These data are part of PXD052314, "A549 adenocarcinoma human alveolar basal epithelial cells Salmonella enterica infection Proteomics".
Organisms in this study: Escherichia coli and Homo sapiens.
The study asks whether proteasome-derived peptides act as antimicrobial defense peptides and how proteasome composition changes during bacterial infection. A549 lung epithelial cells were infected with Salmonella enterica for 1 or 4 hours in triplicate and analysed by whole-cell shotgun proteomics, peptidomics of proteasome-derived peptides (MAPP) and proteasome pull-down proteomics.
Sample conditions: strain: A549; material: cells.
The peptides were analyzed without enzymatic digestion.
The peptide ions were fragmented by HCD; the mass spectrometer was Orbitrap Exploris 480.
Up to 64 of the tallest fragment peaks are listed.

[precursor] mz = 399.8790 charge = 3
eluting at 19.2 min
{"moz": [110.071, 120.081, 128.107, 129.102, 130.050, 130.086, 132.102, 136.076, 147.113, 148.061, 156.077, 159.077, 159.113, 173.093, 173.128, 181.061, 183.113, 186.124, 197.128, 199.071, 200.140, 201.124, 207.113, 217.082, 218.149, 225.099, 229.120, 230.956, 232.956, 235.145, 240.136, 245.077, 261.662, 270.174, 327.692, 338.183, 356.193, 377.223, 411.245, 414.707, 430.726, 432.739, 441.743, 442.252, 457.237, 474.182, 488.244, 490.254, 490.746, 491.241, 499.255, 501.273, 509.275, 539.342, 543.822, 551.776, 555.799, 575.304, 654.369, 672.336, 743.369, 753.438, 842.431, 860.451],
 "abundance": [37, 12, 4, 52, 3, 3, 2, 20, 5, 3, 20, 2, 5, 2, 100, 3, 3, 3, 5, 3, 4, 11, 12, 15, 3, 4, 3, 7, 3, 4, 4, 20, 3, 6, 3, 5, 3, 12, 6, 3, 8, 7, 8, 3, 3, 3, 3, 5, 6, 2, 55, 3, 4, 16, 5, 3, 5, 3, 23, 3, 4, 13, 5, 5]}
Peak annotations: 156.077: y1, 411.245: y3, 539.342: y4, 270.174: y4^2+, 654.369: y5, 327.692: y5^2+, 753.438: y6, 377.223: y6^2+, 441.743: y7^2+, 499.255: y8^2+, 555.799: y9^2+, 201.124: b2, 261.662: y4-17^2+, 432.739: y7-18^2+, 490.254: y8-18^2+, 490.746: y8-17^2+, 183.113: b2-18, 173.128: a2, 217.082: internal DE-28, 229.120: internal ID, 245.077: internal DE, 110.071: imm. H
Candidates, best first:
1. SIDEVDKRVH (99%)
PTMs: none | Elemental formula: C50H84N16O18 | Monoisotopic mass: 1196.6149 Da | Bond coverage: 8 of 9 | From protein: 26S proteasome non-ATPase regulatory subunit 13 (PSMD13, Q9UNM6) | Protein's organism: Homo sapiens | Measured neutral mass: 1196.615 Da